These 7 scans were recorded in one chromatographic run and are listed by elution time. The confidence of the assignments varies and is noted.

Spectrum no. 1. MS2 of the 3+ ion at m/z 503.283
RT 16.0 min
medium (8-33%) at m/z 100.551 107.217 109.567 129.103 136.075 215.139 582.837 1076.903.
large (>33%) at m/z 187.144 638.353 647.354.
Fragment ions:
y1-H2O: 129.103
imm(Y): 136.075
a2: 187.144
b2: 215.139
y10^2+: 582.837
y11-H2O^2+: 638.353
y11^2+: 647.354
Suggested sequence: TIEYLEEKGLGKK
Confidence: 0.60
Precursor neutral mass: 1506.827 Da

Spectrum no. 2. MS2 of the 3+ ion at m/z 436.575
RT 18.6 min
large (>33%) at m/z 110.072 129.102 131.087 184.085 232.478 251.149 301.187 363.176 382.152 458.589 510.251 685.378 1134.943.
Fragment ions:
imm(H): 110.072
y1-H2O: 129.102
b3: 363.176
b4: 510.251
y7: 685.378
Suggested sequence: HPQFIGPDAVVK
Confidence: 0.90
Modified residues: none | Bond coverage: 3 of 11 | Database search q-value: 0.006 | Protein's organism: Eubacterium maltosivorans | Precursor neutral mass: 1306.703 Da

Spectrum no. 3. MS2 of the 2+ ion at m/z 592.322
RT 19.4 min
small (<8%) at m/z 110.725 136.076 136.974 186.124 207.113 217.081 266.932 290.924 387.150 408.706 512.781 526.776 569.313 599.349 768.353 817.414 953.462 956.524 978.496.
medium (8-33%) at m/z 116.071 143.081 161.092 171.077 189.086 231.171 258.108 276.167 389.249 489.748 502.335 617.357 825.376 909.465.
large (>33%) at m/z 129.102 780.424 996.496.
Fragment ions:
imm(Y): 136.076
y2: 231.171
b9^2+: 526.776
b6: 768.353
b7: 825.376
b8: 953.462
Suggested sequence: KYAEFEGKVL
Confidence: 0.90
Modified residues: none | Bond coverage: 4 of 9 | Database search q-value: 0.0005 | Protein's organism: Eubacterium maltosivorans | Precursor neutral mass: 1182.629 Da
Likely interfering peptide: STSEYDLITR [z=2] - b2 189.086, y2 276.167, y3 389.249, y4 502.335, y5 617.357, y6 780.424, y7 909.465, y8 996.496

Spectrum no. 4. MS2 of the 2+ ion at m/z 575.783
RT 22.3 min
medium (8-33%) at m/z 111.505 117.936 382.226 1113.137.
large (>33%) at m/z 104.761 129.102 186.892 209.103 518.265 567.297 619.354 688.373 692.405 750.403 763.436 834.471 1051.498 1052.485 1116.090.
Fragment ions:
a2: 129.102
y5: 619.354
y6: 750.403
y9: 1051.498
Suggested sequence: VGDEMFISPR
Confidence: 0.90
Modified residues: none | Bond coverage: 3 of 9 | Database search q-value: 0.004 | Protein's organism: Eubacterium maltosivorans | Precursor neutral mass: 1149.551 Da

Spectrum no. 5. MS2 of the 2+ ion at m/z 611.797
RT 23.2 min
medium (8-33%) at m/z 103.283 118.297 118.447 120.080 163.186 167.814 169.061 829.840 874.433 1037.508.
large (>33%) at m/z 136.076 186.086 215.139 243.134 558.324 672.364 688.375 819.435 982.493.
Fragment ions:
imm(Y): 136.076
b2-NH3: 169.061
b2: 186.086
y6: 688.375
y8: 874.433
y9: 1037.508
Suggested sequence: GQYADPCSIIR
Confidence: 0.90
Modified residues: none | Bond coverage: 3 of 10 | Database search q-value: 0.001 | Protein's organism: Eubacterium maltosivorans | Precursor neutral mass: 1221.579 Da

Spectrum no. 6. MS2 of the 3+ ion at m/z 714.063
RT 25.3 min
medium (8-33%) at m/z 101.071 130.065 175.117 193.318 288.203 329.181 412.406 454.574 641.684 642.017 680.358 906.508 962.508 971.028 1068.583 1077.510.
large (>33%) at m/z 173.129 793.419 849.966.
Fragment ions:
imm(Q): 101.071
a2: 173.129
y1: 175.117
y2: 288.203
b3: 329.181
y13^2+: 793.419
y14^2+: 849.966
y15^2+: 906.508
y9: 1068.583
Suggested sequence: SLQILPEKYHGLKDTELR
Confidence: 0.90
Modified residues: none | Bond coverage: 6 of 17 | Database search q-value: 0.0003 | Protein's organism: Eubacterium maltosivorans | Precursor neutral mass: 2139.167 Da

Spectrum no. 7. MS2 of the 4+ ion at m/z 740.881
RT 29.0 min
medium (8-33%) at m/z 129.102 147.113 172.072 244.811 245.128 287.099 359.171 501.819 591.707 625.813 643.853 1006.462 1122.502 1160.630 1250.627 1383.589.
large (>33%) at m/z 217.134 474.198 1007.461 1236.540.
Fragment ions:
y1-H2O: 129.102
y1: 147.113
b2: 172.072
b3: 287.099
y11^2+: 625.813
y11: 1250.627
Suggested sequence: NGDMVVVDGLKGQAVINPTDDELAAYKK
Confidence: 0.60
Precursor neutral mass: 2959.495 Da

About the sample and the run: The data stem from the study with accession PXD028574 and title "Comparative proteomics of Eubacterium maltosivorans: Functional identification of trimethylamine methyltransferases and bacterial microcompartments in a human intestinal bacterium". The sample was taken from Eubacterium maltosivorans. Eubacterium maltosivorans, a human gut bacterium, was grown on different quaternary amines (carnitine, choline, betaine) and a further condition to identify proteins such as trimethylamine methyltransferases and bacterial microcompartment proteins involved in their degradation. Each condition was done in two biological replicates and analysed by shotgun proteomics. The sample: material: cells; medium: basal medium with 2.5 g/L peptone and 2.5 g/L yeast extract; treatment: carnitine; dose: 20 mM; time: late exponential phase. Digestion was done with trypsin. Tandem mass spectra were obtained on Orbitrap Exploris 480 by means of HCD fragmentation.